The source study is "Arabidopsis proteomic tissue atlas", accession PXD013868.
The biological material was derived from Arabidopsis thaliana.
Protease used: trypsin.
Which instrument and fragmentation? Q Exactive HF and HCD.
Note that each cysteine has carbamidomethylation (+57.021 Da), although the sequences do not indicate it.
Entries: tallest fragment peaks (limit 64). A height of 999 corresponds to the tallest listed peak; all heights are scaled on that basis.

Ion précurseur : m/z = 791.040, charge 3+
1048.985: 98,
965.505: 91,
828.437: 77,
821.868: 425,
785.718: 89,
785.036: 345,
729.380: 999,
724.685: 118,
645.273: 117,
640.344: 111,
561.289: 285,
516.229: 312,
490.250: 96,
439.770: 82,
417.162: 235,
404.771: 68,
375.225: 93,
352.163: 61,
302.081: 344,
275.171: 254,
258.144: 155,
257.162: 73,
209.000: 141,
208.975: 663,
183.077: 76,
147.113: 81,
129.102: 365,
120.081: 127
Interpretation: EAFDAKDDAEKADHVPVEEQK
P(correct): 90%
Elemental formula: C101H155N27O39; Matched intensity: 61%; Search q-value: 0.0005; Precursor neutral mass: 2370.098 Da; Order taken from the database: E1-E10, K11-D13, P16-E19
Marked peaks: 147.113 [y1], 275.171 [y2], 729.380 [y6], 828.437 [y7], 965.505 [y8], 640.344 [y11++], 821.868 [b15++], 1048.985 [b19++], 129.102 [y1-H2O], 257.162 [y2-H2O], 258.144 [y2-NH3], 516.229 [y4-NH3], 183.077 [b2-H2O], 785.036 [prec-H2O+++], 352.163 [internal-DHV], 120.081 [immonium F]